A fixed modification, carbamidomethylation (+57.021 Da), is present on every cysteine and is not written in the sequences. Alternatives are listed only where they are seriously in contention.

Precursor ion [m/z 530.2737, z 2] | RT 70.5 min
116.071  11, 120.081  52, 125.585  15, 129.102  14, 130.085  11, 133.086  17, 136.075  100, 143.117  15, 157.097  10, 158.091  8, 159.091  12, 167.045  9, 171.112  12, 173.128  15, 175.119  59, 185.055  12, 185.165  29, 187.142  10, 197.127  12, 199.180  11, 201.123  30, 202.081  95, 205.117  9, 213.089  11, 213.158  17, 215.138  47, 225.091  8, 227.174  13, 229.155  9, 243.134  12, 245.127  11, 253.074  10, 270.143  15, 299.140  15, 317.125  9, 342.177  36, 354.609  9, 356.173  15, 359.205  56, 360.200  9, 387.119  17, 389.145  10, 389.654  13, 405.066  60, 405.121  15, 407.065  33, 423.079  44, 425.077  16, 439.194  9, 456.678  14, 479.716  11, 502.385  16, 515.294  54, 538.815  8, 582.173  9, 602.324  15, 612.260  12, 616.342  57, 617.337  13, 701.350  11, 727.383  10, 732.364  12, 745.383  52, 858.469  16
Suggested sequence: SNLETGVPSR
ID confidence: almost certain, 99%
Lower-ranked matches: none found
Modified residues: none
Molecular formula: C43H74N14O17
Theoretical neutral mass: 1058.5356 Da
Matched intensity: 34%
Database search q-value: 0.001
Peptide ends: one end was not made by the enzyme
Peak labels: y1-NH3 at 158.091, y1 at 175.119, b2-NH3 at 185.055, b2 at 202.081, y2-NH3 at 245.127, y3-NH3 at 342.177, y3 at 359.205, y5 at 515.294, y6 at 616.342, b7 at 701.350, y7-H2O at 727.383, y7 at 745.383, y8 at 858.469

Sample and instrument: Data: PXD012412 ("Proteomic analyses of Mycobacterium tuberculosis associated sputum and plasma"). The study's record names Mycobacterium tuberculosis and Homo sapiens. The digesting enzyme was trypsin. The spectra come from Q Exactive, and fragmentation was by HCD.